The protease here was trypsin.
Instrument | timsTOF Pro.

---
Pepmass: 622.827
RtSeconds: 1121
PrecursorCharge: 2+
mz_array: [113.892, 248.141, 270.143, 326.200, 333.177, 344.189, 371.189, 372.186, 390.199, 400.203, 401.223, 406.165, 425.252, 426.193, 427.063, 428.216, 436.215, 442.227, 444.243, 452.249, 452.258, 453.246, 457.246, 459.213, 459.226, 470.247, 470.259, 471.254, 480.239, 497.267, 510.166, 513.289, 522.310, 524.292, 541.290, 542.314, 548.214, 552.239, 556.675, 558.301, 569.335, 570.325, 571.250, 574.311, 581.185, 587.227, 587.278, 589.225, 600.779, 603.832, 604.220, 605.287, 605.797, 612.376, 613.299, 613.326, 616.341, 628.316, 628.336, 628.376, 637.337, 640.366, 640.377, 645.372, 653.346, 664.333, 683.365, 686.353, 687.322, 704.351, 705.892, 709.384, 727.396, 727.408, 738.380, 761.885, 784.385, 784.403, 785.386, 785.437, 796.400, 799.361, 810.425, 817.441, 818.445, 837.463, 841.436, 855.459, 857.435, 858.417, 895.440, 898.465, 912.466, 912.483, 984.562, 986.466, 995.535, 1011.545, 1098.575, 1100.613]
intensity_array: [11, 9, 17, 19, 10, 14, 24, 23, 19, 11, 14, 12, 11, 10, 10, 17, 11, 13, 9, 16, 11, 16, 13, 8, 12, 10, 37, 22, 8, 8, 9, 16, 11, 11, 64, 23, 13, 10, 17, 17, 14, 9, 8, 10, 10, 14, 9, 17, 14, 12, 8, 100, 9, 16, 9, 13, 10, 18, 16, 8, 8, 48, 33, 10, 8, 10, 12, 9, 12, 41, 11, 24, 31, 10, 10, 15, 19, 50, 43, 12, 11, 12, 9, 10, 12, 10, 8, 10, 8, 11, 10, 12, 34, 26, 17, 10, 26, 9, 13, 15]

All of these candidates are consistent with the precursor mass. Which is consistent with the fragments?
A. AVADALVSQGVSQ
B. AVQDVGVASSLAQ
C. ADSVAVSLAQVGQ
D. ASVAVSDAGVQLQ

Choose A, AVADALVSQGVSQ. The matched b and y ions number 13 for A, 1 for B, 1 for C and 2 for D.

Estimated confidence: very strong
Peak assignments: 333.177 (y3), 372.186 (y4-H2O), 390.199 (y4), 428.216 (b5), 541.290 (b6), 587.278 (y6-H2O), 605.287 (y6), 640.366 (b7), 686.353 (y7-H2O), 687.322 (y7-NH3), 704.351 (y7), 709.384 (b8-H2O), 727.396 (b8), 817.441 (y8), 855.459 (b9), 895.440 (b10-NH3), 912.483 (b10), 986.466 (y10-NH3), 1011.545 (b11), 1098.575 (b12)